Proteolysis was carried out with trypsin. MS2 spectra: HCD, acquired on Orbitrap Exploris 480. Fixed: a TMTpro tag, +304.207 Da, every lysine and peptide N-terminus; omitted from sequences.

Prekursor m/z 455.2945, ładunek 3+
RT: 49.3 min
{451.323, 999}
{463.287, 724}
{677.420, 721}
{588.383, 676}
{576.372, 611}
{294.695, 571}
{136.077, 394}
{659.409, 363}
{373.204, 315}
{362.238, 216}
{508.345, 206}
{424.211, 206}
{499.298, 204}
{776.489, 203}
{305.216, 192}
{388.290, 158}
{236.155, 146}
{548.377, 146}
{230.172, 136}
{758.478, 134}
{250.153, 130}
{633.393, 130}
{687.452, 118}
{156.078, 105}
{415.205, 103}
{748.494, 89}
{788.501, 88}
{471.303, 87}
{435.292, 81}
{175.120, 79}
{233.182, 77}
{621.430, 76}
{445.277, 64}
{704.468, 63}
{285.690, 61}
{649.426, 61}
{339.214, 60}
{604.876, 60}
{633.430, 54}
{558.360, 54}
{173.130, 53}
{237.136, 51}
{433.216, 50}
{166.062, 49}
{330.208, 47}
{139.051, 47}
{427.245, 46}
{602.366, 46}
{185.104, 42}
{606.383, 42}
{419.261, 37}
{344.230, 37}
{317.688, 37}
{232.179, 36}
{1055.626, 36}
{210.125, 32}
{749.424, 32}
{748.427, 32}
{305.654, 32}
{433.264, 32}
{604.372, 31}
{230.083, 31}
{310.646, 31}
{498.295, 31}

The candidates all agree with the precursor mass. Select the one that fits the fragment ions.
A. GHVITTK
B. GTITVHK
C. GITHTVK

B = GTITVHK.

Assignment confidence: near certain
Fragment annotation:
ion	m/z
y1 +K	451.32
y2 +H	588.38
y2 2+	294.70
y3 +V	687.45
y3 2+	344.23
y4 +T	788.50
b1 +G	362.24
b2 +T	463.29
b3 +I	576.37
b4 +T	677.42
b5 +V	776.49
b2-H2O	445.28
b3-H2O	558.36
b4-H2O	659.41
b5-H2O	758.48
a2	435.29
a3	548.38
a4	649.43
a5	748.49
internal VH	237.14
intact tag	305.22